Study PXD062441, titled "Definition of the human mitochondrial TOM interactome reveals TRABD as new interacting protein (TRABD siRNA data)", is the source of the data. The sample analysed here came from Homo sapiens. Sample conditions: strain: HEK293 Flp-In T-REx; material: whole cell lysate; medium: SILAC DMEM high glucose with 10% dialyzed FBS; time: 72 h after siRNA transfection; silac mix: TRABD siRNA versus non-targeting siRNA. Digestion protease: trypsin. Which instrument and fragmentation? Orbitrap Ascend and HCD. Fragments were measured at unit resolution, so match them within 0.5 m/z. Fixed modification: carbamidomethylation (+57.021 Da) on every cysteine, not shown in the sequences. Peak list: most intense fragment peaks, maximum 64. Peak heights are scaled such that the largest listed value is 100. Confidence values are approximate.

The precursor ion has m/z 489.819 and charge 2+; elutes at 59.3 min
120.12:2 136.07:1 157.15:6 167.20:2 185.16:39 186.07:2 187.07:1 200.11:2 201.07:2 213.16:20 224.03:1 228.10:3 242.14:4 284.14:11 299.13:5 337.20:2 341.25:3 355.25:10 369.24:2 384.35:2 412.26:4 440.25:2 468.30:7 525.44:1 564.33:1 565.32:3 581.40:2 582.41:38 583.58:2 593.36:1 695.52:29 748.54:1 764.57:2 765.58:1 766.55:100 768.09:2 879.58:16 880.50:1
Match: VLAINILGR(+10) - confident, 99%
Theoretical neutral mass: 977.6261 Da
Intensity explained: 85%
Protein match: AP-1 complex subunit gamma-1 (AP1G1, O43747)
Protein positions: 307-315
Species: Homo sapiens
Measured neutral mass: 977.623 Da
Assignments: 185.16: y1 or a2, 213.16: b2, 242.14: y2, 284.14: b3, 337.20: y3-H2O, 355.25: y3, 468.30: y4, 565.32: y5-NH3, 582.41: y5, 583.58: y5 isotope, 695.52: y6, 766.55: y7, 879.58: y8, 880.50: y8 isotope